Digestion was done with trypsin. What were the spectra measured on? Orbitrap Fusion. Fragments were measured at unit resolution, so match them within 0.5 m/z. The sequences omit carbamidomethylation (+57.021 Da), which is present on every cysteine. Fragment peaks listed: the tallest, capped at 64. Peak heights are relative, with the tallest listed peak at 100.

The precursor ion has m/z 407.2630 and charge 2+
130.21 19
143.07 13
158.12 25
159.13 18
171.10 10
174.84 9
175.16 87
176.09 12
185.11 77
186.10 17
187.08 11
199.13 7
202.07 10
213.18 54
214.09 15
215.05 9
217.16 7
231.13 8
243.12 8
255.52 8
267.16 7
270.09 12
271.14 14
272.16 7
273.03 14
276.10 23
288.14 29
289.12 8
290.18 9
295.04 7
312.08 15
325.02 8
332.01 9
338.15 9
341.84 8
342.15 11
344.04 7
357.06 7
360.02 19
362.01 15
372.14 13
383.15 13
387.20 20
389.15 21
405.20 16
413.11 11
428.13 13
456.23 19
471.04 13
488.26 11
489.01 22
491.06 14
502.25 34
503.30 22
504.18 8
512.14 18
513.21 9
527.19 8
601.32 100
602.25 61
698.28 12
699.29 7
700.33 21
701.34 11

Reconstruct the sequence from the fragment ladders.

The 2+ precursor at m/z 407.2630 corresponds to a neutral mass of 812.511 Da.

Reading the y ions from the C-terminus, with water plus a proton (19.018) as the start:
y1 175.16: +156.14 = R
y2 290.18: +115.02 = D
y3 389.15: +98.97 = V
y4 502.25: +113.10 = L/I
y5 601.32: +99.07 = V
y6 700.33: +99.01 = V
How far from the last y ion to MH+? 113.19 = L/I

The b ladder begins at 1.007 (a proton) and is read from the N-terminus:
b2 213.18: +212.17 = a gap that may be D + P, or L/I + V (this step gives no order)
b3 312.08: +98.90 = V

The spectrum is assigned to LVVLVDR, calculated mass 812.512 Da. These steps cannot tell L from I.

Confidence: confident
Labelled peaks: [(175.16, "y1"), (185.11, "a2"), (213.18, "b2"), (273.03, "y2-17"), (290.18, "y2"), (312.08, "b3"), (341.84, "y6-18^2"), (372.14, "y3-17"), (389.15, "y3"), (502.25, "y4"), (601.32, "y5"), (700.33, "y6"), (701.34, "y6+i")]